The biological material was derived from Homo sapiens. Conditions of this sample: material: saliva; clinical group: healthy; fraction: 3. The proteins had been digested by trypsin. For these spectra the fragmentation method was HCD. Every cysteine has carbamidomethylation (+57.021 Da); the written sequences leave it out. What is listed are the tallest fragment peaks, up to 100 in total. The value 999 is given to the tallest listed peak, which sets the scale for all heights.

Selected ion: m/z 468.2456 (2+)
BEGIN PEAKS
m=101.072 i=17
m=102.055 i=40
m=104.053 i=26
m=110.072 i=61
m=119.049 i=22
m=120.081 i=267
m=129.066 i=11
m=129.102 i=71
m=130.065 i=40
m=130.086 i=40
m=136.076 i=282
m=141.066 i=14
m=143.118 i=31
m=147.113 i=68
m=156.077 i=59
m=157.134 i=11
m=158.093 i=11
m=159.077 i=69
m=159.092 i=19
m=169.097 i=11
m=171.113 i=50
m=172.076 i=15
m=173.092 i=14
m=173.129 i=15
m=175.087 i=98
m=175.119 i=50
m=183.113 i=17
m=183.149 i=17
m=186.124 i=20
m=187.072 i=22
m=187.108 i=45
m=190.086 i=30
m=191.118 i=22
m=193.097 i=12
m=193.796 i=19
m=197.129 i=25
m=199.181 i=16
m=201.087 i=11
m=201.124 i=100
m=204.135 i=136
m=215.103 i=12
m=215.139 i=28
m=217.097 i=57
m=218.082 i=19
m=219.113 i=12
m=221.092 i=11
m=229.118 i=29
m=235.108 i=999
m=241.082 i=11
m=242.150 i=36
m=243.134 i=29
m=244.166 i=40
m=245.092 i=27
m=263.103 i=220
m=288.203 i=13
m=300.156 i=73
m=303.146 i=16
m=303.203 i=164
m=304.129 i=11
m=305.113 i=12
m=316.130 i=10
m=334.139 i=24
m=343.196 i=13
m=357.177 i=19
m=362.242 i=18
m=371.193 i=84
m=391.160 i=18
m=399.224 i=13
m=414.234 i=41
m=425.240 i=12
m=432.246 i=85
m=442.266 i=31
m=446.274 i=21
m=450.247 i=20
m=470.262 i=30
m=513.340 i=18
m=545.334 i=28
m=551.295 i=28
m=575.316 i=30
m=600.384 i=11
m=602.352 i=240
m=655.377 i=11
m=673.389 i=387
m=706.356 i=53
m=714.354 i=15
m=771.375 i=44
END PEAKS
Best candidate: DFAGIQ[+0.9840]VGK [99%]
Modifications: deamidation on Q6 | Molecular formula: C42H66N10O14 | Monoisotopic mass: 934.4760 Da | Mass error: +0.7 ppm | Matched intensity: 69% | Residues whose order the peaks leave open: D1-F2
Peak identities: 101.072 is internal AG-CO; 120.081 is immonium F; 129.066 is internal AG; 129.102 is y1-H2O; 130.086 is y1-NH3; 143.118 is internal GI-CO; 147.113 is y1; 171.113 is internal GI; 186.124 is y2-H2O; 187.108 is y2-NH3; 191.118 is internal FA-CO; 201.124 is internal Q[+0.9840]V-CO; 204.135 is y2; 215.139 is internal IQ[+0.9840]-CO; 219.113 is internal FA; 229.118 is internal Q[+0.9840]V; 235.108 is a2; 242.150 is internal AGI; 243.134 is internal IQ[+0.9840]; 245.092 is b2-H2O; 263.103 is b2; 300.156 is internal GIQ[+0.9840]; 303.203 is y3; 316.130 is b3-H2O; 334.139 is b3; 371.193 is internal AGIQ[+0.9840]; 391.160 is b4; 399.224 is internal GIQ[+0.9840]V; 414.234 is y4-H2O; 432.246 is y4; 545.334 is y5; 602.352 is y6; 673.389 is y7; 771.375 is b8-H2O